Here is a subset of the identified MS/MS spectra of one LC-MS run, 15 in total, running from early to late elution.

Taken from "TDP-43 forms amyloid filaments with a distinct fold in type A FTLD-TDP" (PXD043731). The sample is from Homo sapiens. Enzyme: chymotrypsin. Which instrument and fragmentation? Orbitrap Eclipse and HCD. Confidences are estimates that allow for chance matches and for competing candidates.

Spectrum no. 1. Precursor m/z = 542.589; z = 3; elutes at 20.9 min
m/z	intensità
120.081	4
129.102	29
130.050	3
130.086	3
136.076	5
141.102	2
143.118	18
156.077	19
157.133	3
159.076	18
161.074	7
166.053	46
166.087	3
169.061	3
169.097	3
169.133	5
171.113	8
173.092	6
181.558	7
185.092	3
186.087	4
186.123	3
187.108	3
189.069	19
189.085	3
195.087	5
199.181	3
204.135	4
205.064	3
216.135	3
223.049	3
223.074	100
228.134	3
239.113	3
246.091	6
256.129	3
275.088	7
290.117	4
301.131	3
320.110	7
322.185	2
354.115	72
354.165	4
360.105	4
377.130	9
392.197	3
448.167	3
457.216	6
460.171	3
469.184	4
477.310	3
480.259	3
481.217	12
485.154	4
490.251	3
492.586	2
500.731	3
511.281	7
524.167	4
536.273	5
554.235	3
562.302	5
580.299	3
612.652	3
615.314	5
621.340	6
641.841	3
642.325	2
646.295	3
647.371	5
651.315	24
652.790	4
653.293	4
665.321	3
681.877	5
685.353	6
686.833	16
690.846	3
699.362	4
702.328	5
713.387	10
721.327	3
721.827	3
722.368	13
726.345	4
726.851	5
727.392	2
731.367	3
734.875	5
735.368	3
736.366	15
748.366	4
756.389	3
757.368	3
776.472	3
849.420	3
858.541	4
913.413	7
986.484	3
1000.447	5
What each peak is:
mz,ion
204.135,y2 +GK
392.197,y4 +GM
562.302,y6 +GI
699.362,y7 +H
986.484,y10 +TGE
652.790,y13^2 +GTC(+57.02)
721.327,y14^2 +H
481.217,y14^3
322.185,b3 +ALH
480.259,b5 +GT
646.295,b13^2
129.102,y1-H2O
130.086,y1-NH3
186.123,y2-H2O
187.108,y2-NH3
157.133,a2
653.293,y13^2 isotope
721.827,y14^2 isotope
Ranked matches:
* ALHGTC(+57.02)TGEHGIGMGK - 90%
Bonds covered: 9 of 15 | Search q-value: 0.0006

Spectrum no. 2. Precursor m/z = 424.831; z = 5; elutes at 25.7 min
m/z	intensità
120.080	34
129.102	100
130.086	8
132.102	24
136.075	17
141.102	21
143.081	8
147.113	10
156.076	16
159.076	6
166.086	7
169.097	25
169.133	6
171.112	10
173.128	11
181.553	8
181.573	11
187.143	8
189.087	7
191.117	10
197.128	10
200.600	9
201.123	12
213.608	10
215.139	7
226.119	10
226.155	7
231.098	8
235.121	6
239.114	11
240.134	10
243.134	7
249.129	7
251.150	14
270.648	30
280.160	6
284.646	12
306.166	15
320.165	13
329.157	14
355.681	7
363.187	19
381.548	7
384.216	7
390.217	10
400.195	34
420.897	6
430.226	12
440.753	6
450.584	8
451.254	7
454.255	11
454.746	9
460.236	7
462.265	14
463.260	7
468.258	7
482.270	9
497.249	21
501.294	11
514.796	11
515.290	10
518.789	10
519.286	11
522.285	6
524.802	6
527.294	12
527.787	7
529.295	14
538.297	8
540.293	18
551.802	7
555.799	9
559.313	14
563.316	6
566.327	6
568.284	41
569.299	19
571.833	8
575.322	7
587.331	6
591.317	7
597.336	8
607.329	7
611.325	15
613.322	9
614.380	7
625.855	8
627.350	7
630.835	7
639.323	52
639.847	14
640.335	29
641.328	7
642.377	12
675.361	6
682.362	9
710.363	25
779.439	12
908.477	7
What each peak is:
mz,ion
132.102,y1 +L
400.195,b4
200.600,b4^2
497.249,b5 +P
249.129,b5^2
568.284,b6 +A
284.646,b6^2
639.323,b7 +A
320.165,b7^2
710.363,b8 +A
355.681,b8^2
243.134,y2-H2O
630.835,b14-H2O^2
540.293,a6
611.325,a7
682.362,a8
240.134,int. PAA
329.157,int. GRD
Ranked matches:
* AGRDPAAAPATGNKKTHLTEL as its M+1 isotope - 90%
Bonds covered: 6 of 20 | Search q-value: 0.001

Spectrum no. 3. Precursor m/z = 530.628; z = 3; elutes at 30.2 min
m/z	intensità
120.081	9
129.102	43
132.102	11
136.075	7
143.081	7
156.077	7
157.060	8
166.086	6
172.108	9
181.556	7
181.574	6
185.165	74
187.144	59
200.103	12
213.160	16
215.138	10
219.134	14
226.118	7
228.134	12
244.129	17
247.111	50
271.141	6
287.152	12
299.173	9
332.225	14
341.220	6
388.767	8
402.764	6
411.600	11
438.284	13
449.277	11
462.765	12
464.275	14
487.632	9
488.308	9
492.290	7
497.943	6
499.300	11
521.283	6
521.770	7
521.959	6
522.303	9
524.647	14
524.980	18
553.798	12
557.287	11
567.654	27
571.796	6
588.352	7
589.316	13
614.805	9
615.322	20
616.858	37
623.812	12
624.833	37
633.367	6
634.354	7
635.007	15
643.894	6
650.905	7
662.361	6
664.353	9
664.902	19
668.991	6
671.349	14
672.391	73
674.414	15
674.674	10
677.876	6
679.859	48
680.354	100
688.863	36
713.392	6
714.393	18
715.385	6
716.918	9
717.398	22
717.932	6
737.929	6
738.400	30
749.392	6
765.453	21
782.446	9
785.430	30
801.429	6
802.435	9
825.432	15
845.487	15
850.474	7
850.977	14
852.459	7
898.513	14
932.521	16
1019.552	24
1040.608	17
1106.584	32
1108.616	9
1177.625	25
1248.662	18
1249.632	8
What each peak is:
mz,ion
132.102,y1 +L
219.134,y2 +S
588.352,y6
717.398,y7 +E
845.487,y8 +K
932.521,y9 +S
1019.552,y10 +S
1106.584,y11 +S
553.798,y11^2
1177.625,y12 +A
589.316,y12^2
1248.662,y13 +A
624.833,y13^2
688.863,y14^2 +Q
738.400,y15^2 +V
213.160,b2 +IV
341.220,b3 +Q
679.859,y14-H2O^2
680.354,y14-NH3^2
185.165,a2
226.118,int. GVS-H2O
244.129,int. GVS
271.141,int. QAA
299.173,int. VQA
Ranked matches:
* IVQAASSSKERGGVSL as its M+1 isotope - 99%
Bonds covered: 12 of 15 | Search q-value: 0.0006

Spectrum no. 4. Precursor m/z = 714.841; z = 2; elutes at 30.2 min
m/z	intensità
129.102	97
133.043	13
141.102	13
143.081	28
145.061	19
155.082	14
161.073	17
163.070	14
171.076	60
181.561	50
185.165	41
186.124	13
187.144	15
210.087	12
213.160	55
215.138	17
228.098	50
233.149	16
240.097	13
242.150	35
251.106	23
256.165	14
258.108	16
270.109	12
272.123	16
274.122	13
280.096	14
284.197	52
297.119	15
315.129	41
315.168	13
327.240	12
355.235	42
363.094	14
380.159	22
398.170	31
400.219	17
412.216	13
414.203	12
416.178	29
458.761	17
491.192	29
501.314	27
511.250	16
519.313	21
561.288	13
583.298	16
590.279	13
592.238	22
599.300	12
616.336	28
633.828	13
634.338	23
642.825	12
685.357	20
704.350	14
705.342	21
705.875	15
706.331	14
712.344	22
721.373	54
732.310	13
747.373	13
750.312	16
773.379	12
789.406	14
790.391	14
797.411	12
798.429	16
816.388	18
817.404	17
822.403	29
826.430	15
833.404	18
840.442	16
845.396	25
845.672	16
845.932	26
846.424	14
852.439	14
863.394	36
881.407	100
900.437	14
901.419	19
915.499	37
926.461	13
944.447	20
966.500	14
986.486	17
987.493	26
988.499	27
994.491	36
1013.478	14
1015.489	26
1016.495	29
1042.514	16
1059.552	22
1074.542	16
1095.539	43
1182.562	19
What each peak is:
mz,ion
233.149,y2 +TL
519.313,y5 +KTG
634.338,y6 +D
721.373,y7 +S
881.407,y8 +C(+57.02)
994.491,y9 +I
1095.539,y10 +T
1182.562,y11 +S
145.061,b2 +GS
215.138,y2-H2O
616.336,y6-H2O
704.350,y7-NH3
863.394,y8-H2O
228.098,b3-H2O
315.129,b4-H2O
416.178,b5-H2O
705.342,precursor-H2O^2
363.094,int. C(+57.02)SD
491.192,int. C(+57.02)SDK
133.043,imm. C(cam)
Ranked matches:
* GSTSTIC(+57.02)SDKTGTL as its M+1 isotope - 99%
Bonds covered: 9 of 13 | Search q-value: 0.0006

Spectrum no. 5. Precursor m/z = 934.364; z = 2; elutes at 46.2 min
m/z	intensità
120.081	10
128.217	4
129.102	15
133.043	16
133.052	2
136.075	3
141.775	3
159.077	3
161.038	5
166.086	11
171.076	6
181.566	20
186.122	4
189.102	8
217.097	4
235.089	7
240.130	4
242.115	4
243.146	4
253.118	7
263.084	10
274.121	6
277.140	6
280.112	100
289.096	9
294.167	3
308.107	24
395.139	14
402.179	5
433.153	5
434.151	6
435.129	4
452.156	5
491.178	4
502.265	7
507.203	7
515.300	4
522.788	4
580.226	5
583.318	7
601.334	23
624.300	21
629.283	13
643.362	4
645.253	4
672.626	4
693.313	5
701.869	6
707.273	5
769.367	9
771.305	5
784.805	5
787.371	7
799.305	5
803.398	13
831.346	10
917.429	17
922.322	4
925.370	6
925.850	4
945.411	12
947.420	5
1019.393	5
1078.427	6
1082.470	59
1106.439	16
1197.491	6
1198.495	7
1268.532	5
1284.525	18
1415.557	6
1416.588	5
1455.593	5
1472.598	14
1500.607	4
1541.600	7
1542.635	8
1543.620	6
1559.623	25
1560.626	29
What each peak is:
mz,ion
166.086,y1 +F
253.118,y2 +S
945.411,y9
1082.470,y10 +H
1197.491,y11 +D
1284.525,y12 +S
1415.557,y13 +M
1472.598,y14 +G
1559.623,y15 +S
308.107,b2 +C(+57.02)F
395.139,b3 +S
452.156,b4 +G
922.322,b8
1078.427,b9 +R
707.273,b12^2 +YGD
771.305,y8-H2O
1541.600,y15-H2O
434.151,b4-H2O
799.305,b15-NH3^2
133.043,a1
280.112,a2
294.167,int. HR
120.081,imm. F
136.075,imm. Y
1198.495,y11 isotope
1560.626,y15 isotope
Ranked matches:
* C(+57.02)FSGMSDHRYGDGGSSF as its M+1 isotope - 99%
Bonds covered: 11 of 16 | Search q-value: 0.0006

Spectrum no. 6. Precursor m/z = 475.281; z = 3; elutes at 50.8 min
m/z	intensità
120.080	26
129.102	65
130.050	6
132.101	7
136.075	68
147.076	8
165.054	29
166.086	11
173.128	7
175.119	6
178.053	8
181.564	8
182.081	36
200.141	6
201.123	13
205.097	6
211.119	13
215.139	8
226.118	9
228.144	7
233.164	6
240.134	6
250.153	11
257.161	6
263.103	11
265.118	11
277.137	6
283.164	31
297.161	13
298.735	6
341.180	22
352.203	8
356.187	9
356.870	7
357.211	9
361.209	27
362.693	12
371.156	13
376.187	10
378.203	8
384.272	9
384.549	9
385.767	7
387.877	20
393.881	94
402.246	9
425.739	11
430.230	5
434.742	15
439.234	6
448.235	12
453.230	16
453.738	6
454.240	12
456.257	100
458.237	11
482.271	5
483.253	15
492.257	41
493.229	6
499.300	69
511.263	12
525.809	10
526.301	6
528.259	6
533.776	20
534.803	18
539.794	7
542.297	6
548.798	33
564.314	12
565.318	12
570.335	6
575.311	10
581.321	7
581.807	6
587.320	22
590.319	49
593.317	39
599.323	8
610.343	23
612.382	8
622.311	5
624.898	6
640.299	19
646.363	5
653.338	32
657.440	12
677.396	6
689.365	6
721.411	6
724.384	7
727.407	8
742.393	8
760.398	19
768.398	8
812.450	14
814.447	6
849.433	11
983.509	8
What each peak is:
mz,ion
175.119,y1 +R
402.246,y3 +QV
499.300,y4 +P
250.153,y4^2
612.382,y5 +L
727.407,y6 +D
814.447,y7 +S
812.450,b8
257.161,y2-NH3
482.271,y4-NH3
483.253,y9-NH3^2
539.794,y10-NH3^2
Ranked matches:
* IKSIPASDLPQVR - 90%
Bonds covered: 6 of 12 | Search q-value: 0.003

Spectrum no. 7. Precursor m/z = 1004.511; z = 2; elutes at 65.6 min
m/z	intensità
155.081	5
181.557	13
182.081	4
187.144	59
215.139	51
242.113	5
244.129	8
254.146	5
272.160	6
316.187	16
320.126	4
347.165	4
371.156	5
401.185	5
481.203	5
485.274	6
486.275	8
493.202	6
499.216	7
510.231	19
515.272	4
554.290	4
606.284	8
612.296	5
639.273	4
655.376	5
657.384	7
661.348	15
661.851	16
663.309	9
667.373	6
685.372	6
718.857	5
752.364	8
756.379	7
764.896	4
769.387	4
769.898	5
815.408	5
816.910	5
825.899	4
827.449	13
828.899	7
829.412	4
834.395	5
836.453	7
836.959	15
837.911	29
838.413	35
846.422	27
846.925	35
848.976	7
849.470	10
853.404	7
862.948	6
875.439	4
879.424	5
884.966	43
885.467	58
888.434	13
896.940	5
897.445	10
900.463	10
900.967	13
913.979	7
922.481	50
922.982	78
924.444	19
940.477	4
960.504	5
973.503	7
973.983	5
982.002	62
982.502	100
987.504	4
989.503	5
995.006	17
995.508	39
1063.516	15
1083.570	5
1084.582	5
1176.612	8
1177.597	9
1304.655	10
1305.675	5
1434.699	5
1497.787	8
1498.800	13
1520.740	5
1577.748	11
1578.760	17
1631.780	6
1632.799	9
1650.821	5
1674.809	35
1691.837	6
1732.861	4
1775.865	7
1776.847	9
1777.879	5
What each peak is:
mz,ion
182.081,y1 +Y
510.231,y4 +RDG
639.273,y5 +E
752.364,y6 +I
853.404,y7 +T
924.444,y8 +A
661.348,y11^2 +QIR
769.387,y13^2 +SE
1691.837,y15 +PG
846.422,y15^2
896.940,y16^2 +T
215.139,b2 +TI
316.187,b3 +T
1083.570,b10
1497.787,b14
827.449,b15^2 +R
884.966,b16^2 +D
493.202,y4-NH3
1063.516,y9-NH3
1176.612,y10-NH3
1304.655,y11-NH3
1520.740,y13-NH3
1577.748,y14-NH3
1674.809,y15-NH3
837.911,y15-NH3^2
1775.865,y16-NH3
888.434,y16-NH3^2
187.144,a2
995.006,precursor-H2O^2
995.508,precursor-NH3^2
242.113,int. PGS
371.156,int. PGSE
499.216,int. PGSEQ
612.296,int. PGSEQI
661.851,y11^2 isotope
838.413,y15-NH3^2 isotope
846.925,y15^2 isotope
885.467,b16^2 isotope
897.445,y16^2 isotope
1084.582,b10 isotope
1498.800,b14 isotope
1578.760,y14-NH3 isotope
Ranked matches:
* TITPGSEQIRATIERDGY as its M+1 isotope - 99%
Bonds covered: 12 of 17 | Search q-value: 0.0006

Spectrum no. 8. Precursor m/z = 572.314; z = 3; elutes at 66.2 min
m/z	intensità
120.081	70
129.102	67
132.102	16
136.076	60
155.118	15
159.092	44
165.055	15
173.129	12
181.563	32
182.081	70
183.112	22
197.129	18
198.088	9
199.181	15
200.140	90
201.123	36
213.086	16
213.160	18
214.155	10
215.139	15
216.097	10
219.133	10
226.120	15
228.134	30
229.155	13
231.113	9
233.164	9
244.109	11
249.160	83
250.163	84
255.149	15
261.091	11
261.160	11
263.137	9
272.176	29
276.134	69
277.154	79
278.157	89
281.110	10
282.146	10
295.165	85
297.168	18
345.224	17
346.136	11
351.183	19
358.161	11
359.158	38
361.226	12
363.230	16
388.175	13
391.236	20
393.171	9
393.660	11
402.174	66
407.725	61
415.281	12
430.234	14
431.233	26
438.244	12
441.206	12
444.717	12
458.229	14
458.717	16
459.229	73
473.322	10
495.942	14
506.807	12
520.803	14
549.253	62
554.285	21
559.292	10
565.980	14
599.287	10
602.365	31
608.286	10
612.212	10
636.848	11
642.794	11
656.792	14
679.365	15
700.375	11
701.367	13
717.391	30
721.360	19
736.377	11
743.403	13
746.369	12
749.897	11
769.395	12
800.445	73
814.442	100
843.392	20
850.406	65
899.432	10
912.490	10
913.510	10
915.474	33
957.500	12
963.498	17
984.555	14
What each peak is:
mz,ion
132.102,y1 +L
345.224,y3 +GR
473.322,y4 +K
602.365,y5 +E
717.391,y6 +D
814.442,y7 +P
407.725,y7^2
984.555,y9 +GL
679.365,y12^2 +MEI
743.403,y13^2 +K
495.942,y13^3
700.375,y6-NH3
599.287,b5-H2O
769.395,b7-H2O
201.123,a2
565.980,precursor-H2O^3
Ranked matches:
* EVKMEIGLPDEKGRL as its M+1 isotope - 90%
Bonds covered: 9 of 14 | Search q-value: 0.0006

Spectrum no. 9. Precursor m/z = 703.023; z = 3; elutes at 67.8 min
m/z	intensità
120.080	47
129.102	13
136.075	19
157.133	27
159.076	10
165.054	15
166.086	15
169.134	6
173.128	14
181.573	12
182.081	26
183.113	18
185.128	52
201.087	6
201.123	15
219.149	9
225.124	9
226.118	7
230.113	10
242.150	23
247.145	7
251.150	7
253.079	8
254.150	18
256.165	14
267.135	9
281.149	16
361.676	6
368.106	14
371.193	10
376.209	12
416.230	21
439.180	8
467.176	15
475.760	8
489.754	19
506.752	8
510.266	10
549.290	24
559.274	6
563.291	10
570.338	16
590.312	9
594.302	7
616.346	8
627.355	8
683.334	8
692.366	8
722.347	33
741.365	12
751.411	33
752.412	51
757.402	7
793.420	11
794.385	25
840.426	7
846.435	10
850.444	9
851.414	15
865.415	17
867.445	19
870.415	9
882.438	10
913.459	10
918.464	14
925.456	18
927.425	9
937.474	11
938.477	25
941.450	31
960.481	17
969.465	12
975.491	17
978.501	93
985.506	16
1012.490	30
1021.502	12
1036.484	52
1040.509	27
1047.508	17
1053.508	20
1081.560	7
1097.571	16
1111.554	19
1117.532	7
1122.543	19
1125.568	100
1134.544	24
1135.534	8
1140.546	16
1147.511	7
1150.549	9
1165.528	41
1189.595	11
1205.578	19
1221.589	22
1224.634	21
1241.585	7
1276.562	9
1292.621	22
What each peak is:
mz,ion
182.081,y1 +Y
510.266,y4 +TAR
722.347,y6 +PD
361.676,y6^2
918.464,y8 +PV
975.491,y9 +G
1122.543,y10 +F
627.355,b6
985.506,b9 +TQE
1189.595,b11 +FG
120.080,imm. F
136.075,imm. Y
Ranked matches:
* SVRNAVTQEFGPVPDTARY - 90%
Bonds covered: 7 of 18 | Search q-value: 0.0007

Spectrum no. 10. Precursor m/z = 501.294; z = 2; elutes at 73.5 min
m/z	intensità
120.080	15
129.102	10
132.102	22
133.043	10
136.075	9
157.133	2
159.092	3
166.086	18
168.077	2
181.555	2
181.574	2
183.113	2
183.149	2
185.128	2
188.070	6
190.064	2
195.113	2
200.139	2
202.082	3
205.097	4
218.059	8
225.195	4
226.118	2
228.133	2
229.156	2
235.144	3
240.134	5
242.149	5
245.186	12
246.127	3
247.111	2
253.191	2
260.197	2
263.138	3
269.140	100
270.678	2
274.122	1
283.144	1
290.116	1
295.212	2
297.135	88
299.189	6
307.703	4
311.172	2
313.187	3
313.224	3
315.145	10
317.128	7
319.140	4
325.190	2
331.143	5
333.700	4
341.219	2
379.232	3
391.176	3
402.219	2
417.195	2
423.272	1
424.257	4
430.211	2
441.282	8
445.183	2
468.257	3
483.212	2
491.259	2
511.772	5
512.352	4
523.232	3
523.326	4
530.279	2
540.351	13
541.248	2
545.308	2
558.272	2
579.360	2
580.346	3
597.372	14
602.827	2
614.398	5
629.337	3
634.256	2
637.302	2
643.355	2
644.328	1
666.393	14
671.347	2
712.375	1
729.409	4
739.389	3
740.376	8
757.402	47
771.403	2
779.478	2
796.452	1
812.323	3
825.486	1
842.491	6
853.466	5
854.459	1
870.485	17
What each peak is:
mz,ion
132.102,y1 +L
245.186,y2 +L
200.139,b2 +KA
313.224,b3 +L
441.282,b4 +Q
540.351,b5 +V
270.678,b5^2
597.372,b6 +G
299.189,b6^2
757.402,b7 +C(+57.02)
870.485,b8 +L
183.113,b2-NH3
295.212,b3-H2O
423.272,b4-H2O
424.257,b4-NH3
523.326,b5-NH3
579.360,b6-H2O
580.346,b6-NH3
739.389,b7-H2O
740.376,b7-NH3
853.466,b8-NH3
512.352,a5
729.409,a7
842.491,a8
313.187,int. ALQ
317.128,int. VGC(+57.02)
331.143,int. GC(+57.02)L
341.219,int. LQV
430.211,int. VGC(+57.02)L
445.183,int. QVGC(+57.02)
133.043,imm. C(cam)
Ranked matches:
* KALQVGC(+57.02)LL - 99%
Bonds covered: 7 of 8 | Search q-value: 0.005

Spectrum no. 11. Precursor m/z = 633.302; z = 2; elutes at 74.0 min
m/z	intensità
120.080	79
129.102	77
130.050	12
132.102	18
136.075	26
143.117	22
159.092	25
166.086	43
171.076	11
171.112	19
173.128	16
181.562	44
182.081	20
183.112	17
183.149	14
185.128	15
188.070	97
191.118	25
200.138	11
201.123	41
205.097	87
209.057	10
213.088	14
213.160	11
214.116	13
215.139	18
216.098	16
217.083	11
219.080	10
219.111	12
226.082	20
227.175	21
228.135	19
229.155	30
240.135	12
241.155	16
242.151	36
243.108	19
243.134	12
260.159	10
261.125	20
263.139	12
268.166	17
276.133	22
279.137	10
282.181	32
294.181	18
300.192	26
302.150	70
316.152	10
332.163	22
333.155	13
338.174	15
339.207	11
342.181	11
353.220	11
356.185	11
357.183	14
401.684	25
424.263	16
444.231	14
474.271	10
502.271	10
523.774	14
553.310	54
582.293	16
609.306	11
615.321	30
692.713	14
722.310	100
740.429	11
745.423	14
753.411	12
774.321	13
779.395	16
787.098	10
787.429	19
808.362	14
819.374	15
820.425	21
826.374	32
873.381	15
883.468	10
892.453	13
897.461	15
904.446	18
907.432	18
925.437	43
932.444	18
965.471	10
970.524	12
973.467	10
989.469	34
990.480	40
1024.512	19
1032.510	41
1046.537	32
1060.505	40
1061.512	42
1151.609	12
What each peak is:
mz,ion
205.097,y1 +W
276.133,y2 +A
333.155,y3 +G
722.310,b6
932.444,b8 +PL
989.469,b9 +G
1060.505,b10 +A
904.446,a8
1032.510,a10
136.075,imm. Y
159.092,imm. W
990.480,b9 isotope
1061.512,b10 isotope
Ranked matches:
* YRESADPLGAW as its M+1 isotope - 99%
Bonds covered: 4 of 10 | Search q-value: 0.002

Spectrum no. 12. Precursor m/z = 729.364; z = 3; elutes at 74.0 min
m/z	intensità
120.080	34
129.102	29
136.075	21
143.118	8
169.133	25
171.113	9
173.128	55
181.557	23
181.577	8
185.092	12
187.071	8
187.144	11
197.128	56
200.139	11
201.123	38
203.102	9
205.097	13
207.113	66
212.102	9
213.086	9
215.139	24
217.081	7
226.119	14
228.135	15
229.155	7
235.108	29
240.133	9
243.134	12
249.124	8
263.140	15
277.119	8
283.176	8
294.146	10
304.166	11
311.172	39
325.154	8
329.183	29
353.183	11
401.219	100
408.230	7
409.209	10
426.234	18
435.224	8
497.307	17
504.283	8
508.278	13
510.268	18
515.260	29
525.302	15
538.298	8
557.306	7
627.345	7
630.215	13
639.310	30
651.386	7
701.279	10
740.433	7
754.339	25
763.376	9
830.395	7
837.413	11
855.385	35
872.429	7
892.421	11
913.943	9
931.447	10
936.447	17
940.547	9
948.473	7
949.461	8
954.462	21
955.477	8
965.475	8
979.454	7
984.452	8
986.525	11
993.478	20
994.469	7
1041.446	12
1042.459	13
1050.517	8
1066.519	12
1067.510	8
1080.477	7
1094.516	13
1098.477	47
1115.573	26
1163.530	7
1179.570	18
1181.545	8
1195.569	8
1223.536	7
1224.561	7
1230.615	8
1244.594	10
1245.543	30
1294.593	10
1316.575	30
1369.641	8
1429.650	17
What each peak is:
mz,ion
510.268,y4
639.310,y5 +E
754.339,y6 +D
855.385,y7 +T
1041.446,y9 +GE
1098.477,y10 +G
1245.543,y11 +F
1316.575,y12 +A
1429.650,y13 +I
936.447,y17^2
201.123,b2 +SL
940.547,b9
1080.477,y10-H2O
173.128,a2
120.080,imm. F
136.075,imm. Y
1042.459,y9 isotope
Ranked matches:
* SLLEGQKIAFGGETDEATRY as its M+1 isotope - 99%
Bonds covered: 11 of 19 | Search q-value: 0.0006

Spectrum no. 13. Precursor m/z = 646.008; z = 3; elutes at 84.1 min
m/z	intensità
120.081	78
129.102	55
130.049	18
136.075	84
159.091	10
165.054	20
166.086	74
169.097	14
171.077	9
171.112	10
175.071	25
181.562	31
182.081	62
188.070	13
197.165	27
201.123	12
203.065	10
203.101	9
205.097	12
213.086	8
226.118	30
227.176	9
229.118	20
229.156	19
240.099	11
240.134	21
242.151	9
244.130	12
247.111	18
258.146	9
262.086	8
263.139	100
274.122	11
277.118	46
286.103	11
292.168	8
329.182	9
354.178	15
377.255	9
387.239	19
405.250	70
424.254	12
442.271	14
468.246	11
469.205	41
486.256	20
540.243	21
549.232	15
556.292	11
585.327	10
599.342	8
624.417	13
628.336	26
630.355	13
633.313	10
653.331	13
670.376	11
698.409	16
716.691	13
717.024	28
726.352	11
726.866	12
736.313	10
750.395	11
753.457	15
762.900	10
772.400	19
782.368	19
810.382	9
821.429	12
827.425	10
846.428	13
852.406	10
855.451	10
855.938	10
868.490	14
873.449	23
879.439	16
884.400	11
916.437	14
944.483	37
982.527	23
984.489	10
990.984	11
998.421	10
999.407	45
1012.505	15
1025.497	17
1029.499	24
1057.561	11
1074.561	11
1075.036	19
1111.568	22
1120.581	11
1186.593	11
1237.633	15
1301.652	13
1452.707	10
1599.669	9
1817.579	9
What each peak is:
mz,ion
166.086,y1 +F
750.395,y6
879.439,y7 +E
292.168,b2 +KY
405.250,b3 +I
630.355,b5 +PQ
873.449,b7 +QD
944.483,b8 +A
1057.561,b9 +L
1186.593,b10 +E
1301.652,b11 +D
277.118,y2-H2O
387.239,b3-H2O
855.451,b7-H2O
762.900,b13-H2O^2
377.255,a3
354.178,int. PQQ
469.205,int. PQQD
486.256,int. LEDK
540.243,int. PQQDA
120.081,imm. F
136.075,imm. Y
Ranked matches:
* KYIPQQDALEDKIVEF - 99%
Bonds covered: 9 of 15 | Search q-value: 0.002

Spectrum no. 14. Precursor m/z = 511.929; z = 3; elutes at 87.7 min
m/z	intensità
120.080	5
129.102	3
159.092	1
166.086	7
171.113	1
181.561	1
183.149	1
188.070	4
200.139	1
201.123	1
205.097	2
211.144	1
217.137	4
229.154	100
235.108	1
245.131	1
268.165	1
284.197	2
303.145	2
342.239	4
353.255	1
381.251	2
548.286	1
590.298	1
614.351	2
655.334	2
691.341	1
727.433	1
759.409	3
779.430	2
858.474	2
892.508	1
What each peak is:
mz,ion
166.086,y1 +F
303.145,y2 +H
590.298,y5 +SSI
691.341,y6 +T
120.080,imm. F
Ranked matches:
* MQNIKDITSSIHF - 90%
Bonds covered: 4 of 12 | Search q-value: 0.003

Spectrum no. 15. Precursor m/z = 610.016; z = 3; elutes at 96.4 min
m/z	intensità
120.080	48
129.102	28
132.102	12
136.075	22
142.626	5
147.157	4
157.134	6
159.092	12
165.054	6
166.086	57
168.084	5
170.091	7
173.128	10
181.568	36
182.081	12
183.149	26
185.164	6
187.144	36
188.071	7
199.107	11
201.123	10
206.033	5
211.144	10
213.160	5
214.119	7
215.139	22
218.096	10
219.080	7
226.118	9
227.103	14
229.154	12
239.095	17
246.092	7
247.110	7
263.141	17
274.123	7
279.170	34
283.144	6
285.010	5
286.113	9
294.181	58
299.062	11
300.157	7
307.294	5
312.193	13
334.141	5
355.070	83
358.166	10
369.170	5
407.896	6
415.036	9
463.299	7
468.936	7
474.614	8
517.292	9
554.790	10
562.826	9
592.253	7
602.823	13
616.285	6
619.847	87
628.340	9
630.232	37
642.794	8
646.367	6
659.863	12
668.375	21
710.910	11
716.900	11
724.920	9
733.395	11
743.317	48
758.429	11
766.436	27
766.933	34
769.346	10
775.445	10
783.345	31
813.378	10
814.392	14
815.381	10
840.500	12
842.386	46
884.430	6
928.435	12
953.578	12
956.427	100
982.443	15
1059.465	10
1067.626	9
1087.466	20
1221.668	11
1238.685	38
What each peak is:
mz,ion
166.086,y1 +F
279.170,y2 +I
628.340,b6
840.500,b8 +LV
953.578,b9 +I
1067.626,b10 +N
562.826,b11^2 +G
1238.685,b12 +N
619.847,b12^2
668.375,b13^2 +P
724.920,b14^2 +I
775.445,b15^2 +T
1221.668,b12-NH3
659.863,b13-NH3^2
766.436,b15-H2O^2
766.933,b15-NH3^2
286.113,int. NGN
294.181,int. PIT-H2O
312.193,int. PIT
120.080,imm. F
Ranked matches:
* KAENGKLVINGNPITIF - 99%
Bonds covered: 10 of 16 | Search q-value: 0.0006